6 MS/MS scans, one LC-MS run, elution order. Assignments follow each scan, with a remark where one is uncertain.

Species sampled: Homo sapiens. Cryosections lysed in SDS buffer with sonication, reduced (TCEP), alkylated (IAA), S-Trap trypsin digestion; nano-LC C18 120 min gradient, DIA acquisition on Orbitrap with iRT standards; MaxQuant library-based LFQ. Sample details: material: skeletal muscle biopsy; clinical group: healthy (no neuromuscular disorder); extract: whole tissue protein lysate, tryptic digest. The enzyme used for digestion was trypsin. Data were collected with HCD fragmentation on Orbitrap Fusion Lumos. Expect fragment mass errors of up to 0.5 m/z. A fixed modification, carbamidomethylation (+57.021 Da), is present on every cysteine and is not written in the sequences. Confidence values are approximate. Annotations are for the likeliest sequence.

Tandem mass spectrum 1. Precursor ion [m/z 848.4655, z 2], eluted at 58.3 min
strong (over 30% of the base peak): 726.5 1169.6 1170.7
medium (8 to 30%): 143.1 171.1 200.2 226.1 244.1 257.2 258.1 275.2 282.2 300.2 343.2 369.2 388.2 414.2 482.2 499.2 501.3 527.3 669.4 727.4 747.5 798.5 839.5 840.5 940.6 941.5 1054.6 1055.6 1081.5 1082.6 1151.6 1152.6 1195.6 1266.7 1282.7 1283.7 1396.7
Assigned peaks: 275.2 [y_2 +QK]; 388.2 [y_3 +L]; 501.3 [y_4 +L]; 669.4 [y_6 +PA]; 726.5 [y_7 +G]; 839.5 [y_8 +L]; 940.6 [y_9 +T]; 1054.6 [y_10 +N]; 1169.6 [y_11 +N(deam)]; 1282.7 [y_12 +I]; 1396.7 [y_13 +N]; 171.1 [b_2 +AV]; 300.2 [b_3 +E]; 414.2 [b_4 +N]; 527.3 [b_5 +I]; 1195.6 [b_12]; 257.2 [y_2-H2O]; 258.1 [y_2-NH3]; 1151.6 [y_11-H2O]; 1152.6 [y_11-NH3]; 282.2 [b_3-H2O]; 143.1 [a_2]; 499.2 [a_5]; 727.4 [y_7 isotope]; 840.5 [y_8 isotope]; 941.5 [y_9 isotope]; 1055.6 [y_10 isotope]; 1170.7 [y_11 isotope]; 1283.7 [y_12 isotope]
Proposed sequence: AVENIN(deam)NTLGPALLQK
Estimated confidence: tentative
Other candidates: AVENINN(deam)TLGPALLQK [tentative]
Localization is not certain.
Neutral mass: 1694.916 Da

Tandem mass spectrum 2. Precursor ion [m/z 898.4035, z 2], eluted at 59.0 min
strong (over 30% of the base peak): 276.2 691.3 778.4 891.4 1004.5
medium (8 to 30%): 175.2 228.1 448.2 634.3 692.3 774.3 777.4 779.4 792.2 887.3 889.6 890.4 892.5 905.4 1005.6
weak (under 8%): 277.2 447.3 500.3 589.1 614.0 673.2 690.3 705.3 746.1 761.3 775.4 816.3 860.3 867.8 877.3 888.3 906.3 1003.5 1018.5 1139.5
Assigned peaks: no ion series assigned
Proposed sequence: no reliable match
Neutral mass: 1794.792 Da

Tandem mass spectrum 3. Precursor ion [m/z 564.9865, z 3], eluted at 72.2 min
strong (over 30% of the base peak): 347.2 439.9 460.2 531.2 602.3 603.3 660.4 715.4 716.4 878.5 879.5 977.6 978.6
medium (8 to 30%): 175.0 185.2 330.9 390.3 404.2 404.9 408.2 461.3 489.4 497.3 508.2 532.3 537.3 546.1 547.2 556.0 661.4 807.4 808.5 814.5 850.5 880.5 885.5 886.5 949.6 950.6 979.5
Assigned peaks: 175.0 [y_1 +R]; 347.2 [y_3 +GD]; 460.2 [y_4 +I]; 531.2 [y_5 +A]; 602.3 [y_6 +A]; 715.4 [y_7 +I]; 814.5 [y_8 +V]; 408.2 [y_8^2+]; 885.5 [y_9 +A]; 185.2 [b_3^2+ +RVI]; 497.3 [b_4 +Q]; 660.4 [b_5 +Y]; 330.9 [b_5^2+]; 807.4 [b_6 +F]; 404.2 [b_6^2+]; 878.5 [b_7 +A]; 439.9 [b_7^2+]; 977.6 [b_8 +V]; 489.4 [b_8^2+]; 546.1 [b_9^2+ +I]; 537.3 [b_9-NH3^2+ or b_9-H2O^2+]; 461.3 [y_4 isotope]; 532.3 [y_5 isotope]; 603.3 [y_6 isotope]; 661.4 [b_5 isotope]; 716.4 [y_7 isotope]; 808.5 [b_6 isotope]; 879.5 [b_7 isotope]; 886.5 [y_9 isotope]; 978.6 [b_8 isotope]
Proposed sequence: RVIQYFAVIAAIGDR picked at isotope +1
Estimated confidence: leaning
Neutral mass: 1691.938 Da (M+1 peak)

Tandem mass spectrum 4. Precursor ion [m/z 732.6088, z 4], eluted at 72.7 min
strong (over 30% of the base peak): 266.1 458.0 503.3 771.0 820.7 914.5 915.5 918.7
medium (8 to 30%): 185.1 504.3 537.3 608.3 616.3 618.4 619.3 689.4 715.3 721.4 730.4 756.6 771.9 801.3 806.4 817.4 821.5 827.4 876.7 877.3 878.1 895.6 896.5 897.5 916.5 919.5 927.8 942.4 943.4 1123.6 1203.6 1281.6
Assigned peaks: 503.3 [y_5]; 616.3 [y_6 +L]; 730.4 [y_7 +N]; 817.4 [y_8 +S]; 914.5 [y_9 +P]; 458.0 [y_9^2+]; 266.1 [b_3 +AGH]; 827.4 [b_7]; 942.4 [b_8 +N(deam)]; 689.4 [b_12^2+]; 771.0 [b_13^2+ +Y]; 820.7 [b_14^2+ +V]; 877.3 [b_15^2+ +L]; 897.5 [y_9-NH3]; 918.7 [b_25^3+ or b_16-H2O^2+]; 927.8 [b_16^2+ or y_24-H2O^3+]; 504.3 [y_5 isotope]; 915.5 [y_9 isotope]
Proposed sequence: AGHPFMWN(deam)QHLGYVLTCPSNLGTGLR
Estimated confidence: leaning
Other candidates: AGHPFMWNQ(deam)HLGYVLTCPSNLGTGLR [doubtful]
Localization is not certain.
Neutral mass: 2926.406 Da

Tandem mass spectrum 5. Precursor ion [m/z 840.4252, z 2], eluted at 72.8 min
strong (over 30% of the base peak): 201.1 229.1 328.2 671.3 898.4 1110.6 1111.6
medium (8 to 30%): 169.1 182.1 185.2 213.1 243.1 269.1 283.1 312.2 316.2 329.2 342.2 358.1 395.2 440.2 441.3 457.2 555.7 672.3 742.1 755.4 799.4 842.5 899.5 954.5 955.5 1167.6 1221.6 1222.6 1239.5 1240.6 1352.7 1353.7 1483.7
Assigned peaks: 182.1 [y_1 +Y]; 269.1 [y_2 +S]; 671.3 [y_6]; 799.4 [y_7 +K]; 898.4 [y_8 +V]; 1110.6 [y_10 +PD]; 1239.5 [y_11 +E]; 1352.7 [y_12 +I]; 229.1 [b_2 +DL]; 328.2 [b_3 +V]; 441.3 [b_4 +I]; 1221.6 [y_11-H2O]; 201.1 [a_2]; 672.3 [y_6 isotope]; 899.5 [y_8 isotope]; 1111.6 [y_10 isotope]; 1240.6 [y_11 isotope]; 1353.7 [y_12 isotope]
Proposed sequence: DLVIEPDVKPAFSSY
Estimated confidence: confident
PTMs: none | Precursor error: -5.7 ppm | Backbone bonds with an ion: 9 of 14 | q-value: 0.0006 | Neutral mass: 1678.836 Da

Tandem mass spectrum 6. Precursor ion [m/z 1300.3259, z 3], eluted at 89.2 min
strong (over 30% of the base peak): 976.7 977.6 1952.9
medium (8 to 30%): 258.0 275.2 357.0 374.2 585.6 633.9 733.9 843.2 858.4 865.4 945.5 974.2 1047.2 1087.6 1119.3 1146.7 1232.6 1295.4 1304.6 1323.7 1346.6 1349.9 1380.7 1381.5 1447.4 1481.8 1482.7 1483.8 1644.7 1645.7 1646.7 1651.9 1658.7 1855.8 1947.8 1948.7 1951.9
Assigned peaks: 275.2 [y_2 +QK]; 374.2 [y_3 +V]; 865.4 [y_7]; 633.9 [y_10^2+ +CQI]; 1323.7 [y_11 +G]; 1380.7 [y_12 +G]; 1481.8 [y_13 +T]; 1644.7 [y_14 +Y]; 1951.9 [y_17 +PPL]; 976.7 [y_17^2+]; 858.4 [b_8]; 945.5 [b_9 +S]; 1232.6 [b_12 +AES]; 974.2 [b_18^2+]; 258.0 [y_2-NH3]; 357.0 [y_3-NH3]; 1645.7 [y_14 isotope]
Proposed sequence: GPVKFDDVSAESITLSWNPPLYTGGCQITNYIVQK picked at isotope +1
Estimated confidence: leaning
Other candidates: GPVKFDDVSAESITLSWN(deam)PPLYTGGCQITNYIVQK [doubtful]
The extra dalton could be deamidation or an isotope peak.
Neutral mass: 3897.956 Da (M+1 peak)